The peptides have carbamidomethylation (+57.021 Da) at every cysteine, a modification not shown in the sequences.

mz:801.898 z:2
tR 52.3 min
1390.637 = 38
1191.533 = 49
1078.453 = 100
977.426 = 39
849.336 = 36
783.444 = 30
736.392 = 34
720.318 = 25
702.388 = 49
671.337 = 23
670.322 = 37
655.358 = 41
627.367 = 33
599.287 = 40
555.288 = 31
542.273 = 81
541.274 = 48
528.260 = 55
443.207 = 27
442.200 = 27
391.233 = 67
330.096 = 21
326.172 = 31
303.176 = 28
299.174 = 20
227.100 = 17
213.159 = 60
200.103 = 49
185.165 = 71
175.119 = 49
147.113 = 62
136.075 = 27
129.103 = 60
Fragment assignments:
* 1078.453 = y8
* 542.273 = y4-H2O
* 185.165 = a2
* 213.159 = b2
* 175.119 = y1
* 200.103 = int. AQ
* 1191.533 = y9
* 1390.637 = y11
* 849.336 = y6
* 303.176 = y2
* 720.318 = y5
Plausible peptides:
1. LVAQLTQECQEQR	99%
Mods: only the fixed ones
Matched intensity: 42%
Order not fixed by the main ion series: L1-V2, A3-Q4, T6-Q7, C9-E11

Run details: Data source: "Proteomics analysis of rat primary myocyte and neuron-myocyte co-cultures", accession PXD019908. The specimen is from Rattus norvegicus. Sample details: material: neonatal cardiomyocyte and sympathetic neuron co-culture cells; treatment: co-culture with sympathetic stellate neurons. Proteins were cut into peptides with trypsin. Measured on Q Exactive.